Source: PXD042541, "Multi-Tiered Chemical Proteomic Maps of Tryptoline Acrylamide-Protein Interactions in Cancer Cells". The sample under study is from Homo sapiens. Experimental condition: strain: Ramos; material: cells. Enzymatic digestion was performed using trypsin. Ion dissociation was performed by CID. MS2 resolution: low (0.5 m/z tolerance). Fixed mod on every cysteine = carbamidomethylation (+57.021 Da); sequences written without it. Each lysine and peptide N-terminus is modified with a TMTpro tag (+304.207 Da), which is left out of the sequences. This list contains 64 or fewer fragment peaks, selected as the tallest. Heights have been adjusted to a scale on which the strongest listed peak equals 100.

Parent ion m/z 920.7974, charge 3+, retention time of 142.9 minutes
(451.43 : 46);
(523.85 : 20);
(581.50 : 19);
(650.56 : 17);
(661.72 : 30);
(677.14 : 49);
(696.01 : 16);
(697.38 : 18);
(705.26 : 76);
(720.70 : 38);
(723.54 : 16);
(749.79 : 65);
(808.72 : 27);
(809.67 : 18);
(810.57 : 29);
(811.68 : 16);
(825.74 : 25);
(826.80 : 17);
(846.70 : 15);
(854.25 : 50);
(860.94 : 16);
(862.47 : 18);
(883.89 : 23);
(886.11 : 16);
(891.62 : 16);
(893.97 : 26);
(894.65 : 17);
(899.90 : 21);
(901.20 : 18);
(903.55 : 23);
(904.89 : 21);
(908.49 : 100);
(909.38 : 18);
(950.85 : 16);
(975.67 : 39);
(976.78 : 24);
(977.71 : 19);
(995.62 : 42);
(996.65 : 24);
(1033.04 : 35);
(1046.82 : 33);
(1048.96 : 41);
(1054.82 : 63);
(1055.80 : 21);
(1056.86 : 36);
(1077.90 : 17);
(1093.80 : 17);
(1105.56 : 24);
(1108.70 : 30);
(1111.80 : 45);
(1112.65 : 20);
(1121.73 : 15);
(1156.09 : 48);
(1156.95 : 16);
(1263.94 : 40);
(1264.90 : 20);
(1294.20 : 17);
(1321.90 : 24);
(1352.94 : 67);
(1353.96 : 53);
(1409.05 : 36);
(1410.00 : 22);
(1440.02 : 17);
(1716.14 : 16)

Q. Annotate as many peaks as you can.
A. 581.50 = b2, 650.56 = b3-H2O, 661.72 = b9^2+, 677.14 = y11^2+, 697.38 = y5, 705.26 = b10^2+, 720.70 = y12^2+, 810.57 = y6, 811.68 = y6 M+1, 825.74 = y14^2+, 854.25 = y15^2+, 883.89 = b13^2+, 995.62 = y8, 996.65 = y8 M+1, 1033.04 = b16^2+, 1054.82 = b6, 1055.80 = b6 M+1, 1093.80 = b7-H2O, 1108.70 = y9, 1111.80 = b7, 1112.65 = b7 M+1, 1321.90 = b9, 1352.94 = y11, 1353.96 = y11 M+1, 1409.05 = b10, 1410.00 = b10 M+1, 1440.02 = y12

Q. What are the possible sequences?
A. YISQEEGPLSPFLGQLDEDYR, 99%

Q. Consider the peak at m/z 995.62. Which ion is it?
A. The ion observed at m/z 995.62 is y8. It represents the last 8 residues (GQLDEDYR), charge 1+.

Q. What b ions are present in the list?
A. b2, b6, b7, b9, b10, b13 and b16.

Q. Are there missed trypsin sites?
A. It has none.

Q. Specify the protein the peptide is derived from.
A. Zinc finger protein 318 (ZNF318, Q5VUA4), residues 205 to 225.